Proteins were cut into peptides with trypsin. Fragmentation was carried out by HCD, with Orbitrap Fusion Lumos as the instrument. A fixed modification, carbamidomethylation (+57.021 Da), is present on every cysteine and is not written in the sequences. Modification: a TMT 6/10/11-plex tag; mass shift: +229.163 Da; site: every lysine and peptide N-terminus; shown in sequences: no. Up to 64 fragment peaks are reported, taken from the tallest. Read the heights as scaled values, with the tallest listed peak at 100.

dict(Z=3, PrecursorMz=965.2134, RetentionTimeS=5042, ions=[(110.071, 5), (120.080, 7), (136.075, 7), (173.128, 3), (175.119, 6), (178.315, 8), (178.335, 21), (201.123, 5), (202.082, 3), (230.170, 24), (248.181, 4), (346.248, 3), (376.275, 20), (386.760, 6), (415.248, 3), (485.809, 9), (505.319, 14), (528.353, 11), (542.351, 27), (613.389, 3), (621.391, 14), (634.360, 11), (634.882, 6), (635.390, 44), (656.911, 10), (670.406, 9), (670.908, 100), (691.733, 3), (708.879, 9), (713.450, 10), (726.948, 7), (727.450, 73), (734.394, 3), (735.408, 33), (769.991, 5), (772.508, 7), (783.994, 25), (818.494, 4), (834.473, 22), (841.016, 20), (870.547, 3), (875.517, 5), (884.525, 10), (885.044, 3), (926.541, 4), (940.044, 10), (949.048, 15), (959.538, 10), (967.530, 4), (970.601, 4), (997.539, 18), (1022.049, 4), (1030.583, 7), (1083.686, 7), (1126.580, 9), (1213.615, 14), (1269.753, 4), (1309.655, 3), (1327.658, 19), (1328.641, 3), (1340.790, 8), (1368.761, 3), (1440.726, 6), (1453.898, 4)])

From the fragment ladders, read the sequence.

Precursor m/z = 965.2134, charge = 3+, neutral mass = 2892.618 Da.

y series from the C-terminal end, starting value H2O + H+ (19.018):
y1 376.275: +357.257 = K(+229.16)
y2 505.319: +129.044 = E
y3 634.360: +129.041 = E
y4 735.408: +101.048 = T
y5 834.473: +99.065 = V
y6 997.539: +163.066 = Y
y7 1126.580: +129.041 = E
y8 1213.615: +87.035 = S
y9 1327.658: +114.043 = N
y10 1440.726: +113.068 = L/I
From the last y ion up to MH+: 1452.90 = unidentified residues

From a start of one proton (1.007), the b ions read from the N-terminal end:
b2 415.248: +414.241 = tentatively A + N, or G + Q, after taking off the terminal +229.16, order unknown
b3 772.508: +357.260 = K(+229.16)
b5 970.601: +198.093 = tentatively P + T, order unknown
b6 1083.686: +113.085 = L/I
b? 1453.898: +370.212 = unidentified residues

Combined: {414.241}K{198.093}L{370.212}LNSEYVTEEK. These steps give only the mass of each gap. Read L as L or I.

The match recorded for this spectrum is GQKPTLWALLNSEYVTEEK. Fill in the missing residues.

414.241 Da is [+229.1629]-GQ, whose residues add up to 414.243.
198.093 Da is PT, whose residues add up to 198.100.
370.212 Da is WAL, whose residues add up to 370.200.
Peptide mass: 2892.621 Da (calculated).

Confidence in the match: secure
What each peak is:
y1 +K: 376.275
y2 +E: 505.319
y3 +E: 634.360
y4 +T: 735.408
y5 +V: 834.473
y6 +Y: 997.539
y7 +E: 1126.580
y8 +S: 1213.615
y9 +N: 1327.658
y10 +L: 1440.726
b2 +GQ: 415.248
b3 +K: 772.508
b3++: 386.760
b5 +PT: 970.601
b5++: 485.809
b6 +L: 1083.686
b6++: 542.351
b7++ +W: 635.390
b8++ +A: 670.908
b9 +L: 1453.898
b9++: 727.450
b10++ +L: 783.994
b11++ +N: 841.016
b12++ +S: 884.525
b13++ +E: 949.048
b14++ +Y: 1030.583
y9-H2O: 1309.655
b12-H2O++: 875.517
b13-H2O++: 940.044
parent-NH3+++: 959.538
int. VT-CO: 173.128
int. VT: 201.123
int. NS: 202.082
imm. Y: 136.075
intact tag: 230.170